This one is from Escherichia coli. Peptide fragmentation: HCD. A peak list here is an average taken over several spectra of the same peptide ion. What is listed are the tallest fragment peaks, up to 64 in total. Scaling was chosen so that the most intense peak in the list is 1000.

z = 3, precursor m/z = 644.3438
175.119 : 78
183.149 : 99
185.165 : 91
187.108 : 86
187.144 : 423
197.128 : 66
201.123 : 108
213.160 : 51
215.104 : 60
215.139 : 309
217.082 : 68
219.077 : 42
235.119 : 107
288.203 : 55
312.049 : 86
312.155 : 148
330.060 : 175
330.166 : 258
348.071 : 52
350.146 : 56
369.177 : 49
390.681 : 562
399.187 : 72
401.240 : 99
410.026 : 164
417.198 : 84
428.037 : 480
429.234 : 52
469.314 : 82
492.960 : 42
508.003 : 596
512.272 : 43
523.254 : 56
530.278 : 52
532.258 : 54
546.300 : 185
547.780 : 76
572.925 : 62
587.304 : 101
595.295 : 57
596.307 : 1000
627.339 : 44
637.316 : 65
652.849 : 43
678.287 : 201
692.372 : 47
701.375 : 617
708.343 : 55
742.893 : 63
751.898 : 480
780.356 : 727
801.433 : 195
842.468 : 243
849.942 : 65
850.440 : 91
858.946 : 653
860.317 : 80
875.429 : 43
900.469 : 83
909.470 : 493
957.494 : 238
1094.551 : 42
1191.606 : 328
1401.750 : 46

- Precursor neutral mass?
  1930.010 Da; that is (m/z − 1.00728) times 3.

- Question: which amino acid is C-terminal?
  Lysine [K].

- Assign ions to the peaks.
  y(4)+	469.314
y(7)+ +GC(cam)R	842.468
y(8)+ +N(deam)	957.494
y(9)+ +H	1094.551
y(9)++	547.780
y(10)+ +P	1191.606
y(10)++	596.307
y(11)++ +I	652.849
y(12)+ +P	1401.750
y(12)++	701.375
y(13)++ +T	751.898
y(14)++ +V	801.433
y(15)++ +D	858.946
y(16)++ +T	909.470
b(2)+ +IT	215.139
b(3)+ +D	330.166
b(4)+ +V	429.234
b(5)+ +T	530.278
b(6)+ +P	627.339
y(13)-H2O++	742.893
y(15)-H2O++	849.942
y(15)-NH3++	850.440
y(16)-H2O++	900.469
b(2)-H2O+	197.128
b(3)-H2O+	312.155
b(5)-H2O+	512.272
a(2)+	187.144
a(4)+	401.240
internal-DV-CO	187.108
internal-VT	201.123
internal-DV	215.104
internal-TD	217.082
internal-PH	235.119
internal-PHN(deam)	350.146
internal-TDVT	417.198

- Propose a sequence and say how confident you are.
  ITDVTPIPHN(deam)GC(cam)RPPKK
ID confidence: firm, 99%

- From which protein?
  Small ribosomal subunit protein uS11 (rpsK, P0A7R9), residues 110 to 126.

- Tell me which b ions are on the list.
  b2, b3, b4, b5 and b6.

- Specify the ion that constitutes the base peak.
  m/z: 596.307 | Ion: y(10)++ | Description: the last 10 residues (PHNGCRPPKK), charge 2+